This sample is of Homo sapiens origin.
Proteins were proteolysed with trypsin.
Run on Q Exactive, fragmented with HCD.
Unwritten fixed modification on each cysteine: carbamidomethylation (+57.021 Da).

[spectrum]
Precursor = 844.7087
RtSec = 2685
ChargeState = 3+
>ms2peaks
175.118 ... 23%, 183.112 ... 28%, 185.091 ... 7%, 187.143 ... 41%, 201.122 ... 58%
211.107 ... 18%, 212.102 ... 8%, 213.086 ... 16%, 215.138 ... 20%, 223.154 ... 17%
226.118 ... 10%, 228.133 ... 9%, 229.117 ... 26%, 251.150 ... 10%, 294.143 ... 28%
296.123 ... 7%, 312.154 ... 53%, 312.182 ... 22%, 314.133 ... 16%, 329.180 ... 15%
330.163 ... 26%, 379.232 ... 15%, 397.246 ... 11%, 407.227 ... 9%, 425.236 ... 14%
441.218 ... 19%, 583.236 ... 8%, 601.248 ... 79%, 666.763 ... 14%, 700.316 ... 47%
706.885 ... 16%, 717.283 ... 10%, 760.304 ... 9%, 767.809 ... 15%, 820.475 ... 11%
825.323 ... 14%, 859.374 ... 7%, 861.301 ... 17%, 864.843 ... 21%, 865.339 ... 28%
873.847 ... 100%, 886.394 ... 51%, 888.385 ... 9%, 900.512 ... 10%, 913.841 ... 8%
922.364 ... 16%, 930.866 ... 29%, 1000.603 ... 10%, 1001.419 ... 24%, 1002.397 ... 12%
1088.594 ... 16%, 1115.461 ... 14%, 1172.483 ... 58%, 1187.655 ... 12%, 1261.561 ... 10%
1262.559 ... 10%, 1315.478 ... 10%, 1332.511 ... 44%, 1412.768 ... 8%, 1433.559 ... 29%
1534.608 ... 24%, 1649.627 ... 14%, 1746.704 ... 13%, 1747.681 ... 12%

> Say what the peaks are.
175.118 y1
441.218 y3
601.248 y4
700.316 y5
886.394 y6
1001.419 y7
1115.461 y8
1172.483 y9
1332.511 y10
666.763 y10^2
1433.559 y11
717.283 y11^2
1534.608 y12
767.809 y12^2
1649.627 y13
825.323 y13^2
873.847 y14^2
930.866 y15^2
583.236 y4-H2O
1315.478 y10-NH3
864.843 y14-H2O^2
865.339 y14-NH3^2
922.364 y15-NH3^2
183.112 int. VT-H2O
185.091 int. PD-CO
187.143 int. TI-CO
201.122 int. VT
211.107 int. EV-H2O
212.102 int. NP
213.086 int. PD
215.138 int. TI
228.133 int. IN
229.117 int. EV
296.123 int. PDT-H2O
312.154 int. EVT-H2O
314.133 int. PDT
329.180 int. TIN
330.163 int. EVT

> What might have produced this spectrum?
{"TKEVTINPDTTCGNDWVCEHR": 0.99}

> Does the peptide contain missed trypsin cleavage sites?
1, namely after K2.

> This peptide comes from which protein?
Alpha-amylase 1A (AMY1A, P0DUB6), residues 382 to 402.

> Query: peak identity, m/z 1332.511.
m/z 1332.511 is assigned as y10, that is, the last 10 residues (CGNDWVCEHR), charge 1+.